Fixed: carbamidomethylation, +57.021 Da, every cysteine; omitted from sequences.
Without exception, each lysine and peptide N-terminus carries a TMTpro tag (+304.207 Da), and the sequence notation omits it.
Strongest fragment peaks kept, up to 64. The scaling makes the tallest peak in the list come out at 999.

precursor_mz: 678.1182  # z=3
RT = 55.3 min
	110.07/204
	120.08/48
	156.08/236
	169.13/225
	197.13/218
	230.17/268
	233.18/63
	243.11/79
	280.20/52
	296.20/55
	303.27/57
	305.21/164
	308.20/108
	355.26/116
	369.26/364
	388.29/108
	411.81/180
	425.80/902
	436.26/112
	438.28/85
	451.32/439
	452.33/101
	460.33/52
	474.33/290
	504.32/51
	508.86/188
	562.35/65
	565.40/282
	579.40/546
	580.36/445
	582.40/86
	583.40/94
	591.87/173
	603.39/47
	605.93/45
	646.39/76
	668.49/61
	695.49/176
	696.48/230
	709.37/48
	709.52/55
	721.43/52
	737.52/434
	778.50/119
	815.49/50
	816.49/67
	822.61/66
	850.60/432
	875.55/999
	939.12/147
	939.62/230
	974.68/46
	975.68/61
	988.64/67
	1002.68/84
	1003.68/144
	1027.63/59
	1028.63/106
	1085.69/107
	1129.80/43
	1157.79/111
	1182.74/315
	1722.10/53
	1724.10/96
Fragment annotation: 451.32 is y1+ | 580.36 is y2+ | 778.50 is y4+ | 875.55 is y5+ | 438.28 is y5++ | 988.64 is y6+ | 1085.69 is y7+ | 1182.74 is y8+ | 591.87 is y8++ | 737.52 is b1+ | 369.26 is b1++ | 850.60 is b2+ | 425.80 is b2++ | 474.33 is b3++ | 1157.79 is b5+ | 579.40 is b5++ | 562.35 is y2-H2O+ | 709.52 is a1+ | 822.61 is a2+ | 1129.80 is a5+ | 169.13 is int(PV-CO) | 197.13 is int(PV) | 296.20 is int(PVV) | 308.20 is int(LPP) | 504.32 is int(PPLPV) | 603.39 is int(PPLPVV) | 305.21 is tag ion
Interpretation: KLPPLPVVEK
Assignment confidence: very high
Alternatives: nothing close
Chemical formula: C78[13C]21H169N15[15N]6O22
Calculated mass: 2031.3278 Da
Explained intensity: 62%
Bonds covered: 8 of 9

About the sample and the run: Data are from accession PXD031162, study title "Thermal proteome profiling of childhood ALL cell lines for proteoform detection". This sample is of Homo sapiens origin. Recorded for this sample: material: cells; health: childhood B cell precursor acute lymphoblastic leukemia; extract: soluble protein after heat treatment; fraction: 55. Enzyme used for proteolysis: trypsin. Spectra were acquired by HCD fragmentation; the instrument was Q Exactive HF.